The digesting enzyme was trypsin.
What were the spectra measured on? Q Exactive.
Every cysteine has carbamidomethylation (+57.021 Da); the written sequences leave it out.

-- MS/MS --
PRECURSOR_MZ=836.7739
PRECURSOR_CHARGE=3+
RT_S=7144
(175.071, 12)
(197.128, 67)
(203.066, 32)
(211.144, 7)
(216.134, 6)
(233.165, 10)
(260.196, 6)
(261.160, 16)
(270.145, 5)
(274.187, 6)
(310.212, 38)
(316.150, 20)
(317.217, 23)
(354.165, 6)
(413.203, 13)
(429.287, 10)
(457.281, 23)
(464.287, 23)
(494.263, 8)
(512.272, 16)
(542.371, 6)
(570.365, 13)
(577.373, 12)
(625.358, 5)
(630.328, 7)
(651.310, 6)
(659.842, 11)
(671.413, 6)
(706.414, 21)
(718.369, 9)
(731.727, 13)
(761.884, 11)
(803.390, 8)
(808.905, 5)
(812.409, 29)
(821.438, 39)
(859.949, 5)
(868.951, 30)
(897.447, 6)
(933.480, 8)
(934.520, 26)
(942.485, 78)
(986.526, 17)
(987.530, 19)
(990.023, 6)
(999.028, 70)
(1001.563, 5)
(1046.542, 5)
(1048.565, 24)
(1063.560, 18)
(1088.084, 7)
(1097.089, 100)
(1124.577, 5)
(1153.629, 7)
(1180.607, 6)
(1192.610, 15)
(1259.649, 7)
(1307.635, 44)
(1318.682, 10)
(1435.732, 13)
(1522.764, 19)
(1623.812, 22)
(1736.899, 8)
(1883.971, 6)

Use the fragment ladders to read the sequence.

For the precursor at m/z 836.7739 in charge state 3+, the neutral mass is 2507.300 Da.

y series, read from the C-terminus, starting from water plus a proton (19.018):
y2 260.196: +241.178 = a mass that would fit K + L/I
y3 317.217: +57.021 = G
y4 464.287: +147.070 = F
y5 577.373: +113.086 = L/I
y6 706.414: +129.041 = E
y7 821.438: +115.024 = D
y8 934.520: +113.082 = L/I
y9 1063.560: +129.040 = E
y10 1192.610: +129.050 = E
y11 1307.635: +115.025 = D
y12 1435.732: +128.097 = K
y13 1522.764: +87.032 = S
y14 1623.812: +101.048 = T
y15 1736.899: +113.087 = L/I
y16 1883.971: +147.072 = F
Subtract the last y ion from the whole peptide (MH+): 624.34 = a stretch of undetermined residues

For the b series, read from the N-terminus and start from a proton (1.007):
b2 203.066: +202.059 = a mass that would fit A + M, or D + S
b3 316.150: +113.084 = L/I
b4 413.203: +97.053 = P
b5 512.272: +99.069 = V
b6 625.358: +113.086 = L/I

The steps fix [202.059]LPVLFLTSKDEELDELFG[241.178], where a mass stands for residues that they leave open. Each L may be isoleucine.

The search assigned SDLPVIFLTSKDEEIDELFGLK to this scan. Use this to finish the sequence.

202.059: SD, 202.059 by calculation
241.178: LK, 241.179 by calculation
Peptide mass: 2507.305 Da (calculated).

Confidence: 99%
Annotation: y19²⁺ 1097.089 | y16²⁺ 942.485 | y17²⁺ 999.028 | internal-PV 197.128 | y11 1307.635 | y7 821.438 | internal-LPV 310.212 | b2 203.066 | y15²⁺ 868.951 | y14²⁺ 812.409 | y8 934.520 | y18²⁺ 1048.565 | y4 464.287 | internal-PVIF 457.281 | y3 317.217 | y14 1623.812 | y6 706.414 | b3 316.150 | y13 1522.764 | y9 1063.560 | b5 512.272 | internal-IF 261.160 | y10 1192.610 | b4 413.203 | y12 1435.732 | internal-PVIFL 570.365 | y19³⁺ 731.727 | a2 175.071 | y5 577.373 | y13²⁺ 761.884 | internal-IF-CO 233.165 | y12²⁺ 718.369 | y16-H2O²⁺ 933.480 | b5-H2O 494.263 | y15 1736.899 | y20²⁺ 1153.629 | y19-H2O²⁺ 1088.084 | internal-LP 211.144 | internal-PVIFLT 671.413 | y16 1883.971 | internal-SK 216.134 | y17-H2O²⁺ 990.023 | y2 260.196 | b6 625.358 | y15-H2O²⁺ 859.949 | y9-NH3 1046.542